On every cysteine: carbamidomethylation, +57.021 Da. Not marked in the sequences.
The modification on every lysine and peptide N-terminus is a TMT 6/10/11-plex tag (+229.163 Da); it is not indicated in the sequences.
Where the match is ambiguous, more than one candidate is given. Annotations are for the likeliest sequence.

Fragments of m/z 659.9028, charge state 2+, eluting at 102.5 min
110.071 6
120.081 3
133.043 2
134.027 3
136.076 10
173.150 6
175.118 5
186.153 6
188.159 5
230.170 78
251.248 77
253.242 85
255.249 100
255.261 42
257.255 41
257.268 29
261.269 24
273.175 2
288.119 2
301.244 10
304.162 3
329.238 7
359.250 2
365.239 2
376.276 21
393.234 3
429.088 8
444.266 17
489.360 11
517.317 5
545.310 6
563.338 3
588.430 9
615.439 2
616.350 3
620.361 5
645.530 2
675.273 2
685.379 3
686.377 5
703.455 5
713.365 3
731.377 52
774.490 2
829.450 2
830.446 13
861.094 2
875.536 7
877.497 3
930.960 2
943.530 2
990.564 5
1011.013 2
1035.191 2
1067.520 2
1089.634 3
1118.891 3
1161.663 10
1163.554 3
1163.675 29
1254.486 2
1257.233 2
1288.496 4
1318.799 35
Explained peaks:
376.276,y1
489.360,y2
588.430,y3
703.455,y4
774.490,y5
875.536,y6
990.564,y7
329.238,b1
444.266,b2
545.310,b3
616.350,b4
731.377,b5
830.446,b6
943.530,b7
359.250,y1-17
713.365,b5-18
301.244,a1
517.317,a3
1318.799,precursor
288.119,internal-DTA
230.170,intact tag
Peptide candidates:
- VDTADVLK | 0.99
Monoisotopic mass: 1317.7910 Da | Precursor error: +0.1 ppm | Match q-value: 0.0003 | Organism: Cyprinodon variegatus | Residues the ladder does not order: none

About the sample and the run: Sample organism: Cyprinodon variegatus. Experimental condition: run type: fraction series; material: liver; sex: male; TMT mix: 5 ethinyl estradiol 100 ng/L pools and 5 solvent control (DMSO) pools; time: 7 days exposure. Digestion protease: trypsin. Spectrometer: LTQ Orbitrap Elite.